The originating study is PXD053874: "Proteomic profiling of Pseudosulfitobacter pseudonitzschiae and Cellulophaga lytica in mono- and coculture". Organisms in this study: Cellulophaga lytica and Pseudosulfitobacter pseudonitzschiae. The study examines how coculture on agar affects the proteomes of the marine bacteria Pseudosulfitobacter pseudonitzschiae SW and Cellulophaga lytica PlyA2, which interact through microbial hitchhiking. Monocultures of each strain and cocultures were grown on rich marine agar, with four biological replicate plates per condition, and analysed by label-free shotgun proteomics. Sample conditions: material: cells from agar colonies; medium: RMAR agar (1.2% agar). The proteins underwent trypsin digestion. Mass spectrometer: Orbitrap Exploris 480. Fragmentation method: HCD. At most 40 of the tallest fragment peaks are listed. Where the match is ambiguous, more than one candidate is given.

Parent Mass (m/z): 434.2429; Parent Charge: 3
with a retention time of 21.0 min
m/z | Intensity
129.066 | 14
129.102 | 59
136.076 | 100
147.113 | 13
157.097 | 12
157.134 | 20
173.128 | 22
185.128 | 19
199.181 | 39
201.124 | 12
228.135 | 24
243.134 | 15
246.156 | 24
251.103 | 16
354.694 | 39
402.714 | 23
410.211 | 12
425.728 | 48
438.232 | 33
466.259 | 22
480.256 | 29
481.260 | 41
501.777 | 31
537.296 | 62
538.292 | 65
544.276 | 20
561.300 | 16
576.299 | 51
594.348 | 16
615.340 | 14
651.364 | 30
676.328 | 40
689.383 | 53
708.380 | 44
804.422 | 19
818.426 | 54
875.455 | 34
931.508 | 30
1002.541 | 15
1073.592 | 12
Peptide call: AGVAALELGEKDK
Probability: 0.99
Matched intensity: 36%
Cleavages seen: 9 of 12
From protein: Tetratricopeptide TPR_2 repeat-containing protein (Celly_0260, F0RH57)
Organism: Cellulophaga lytica
Observed mass: 1299.707 Da
Residues whose order the peaks leave open: G9-D12
Peak assignments:
147.113,y1
576.299,y5
689.383,y6
818.426,y7
931.508,y8
466.259,y8++
1002.541,y9
501.777,y9++
1073.592,y10
537.296,y10++
615.340,y12++
129.066,b2
228.135,b3
129.102,y1-H2O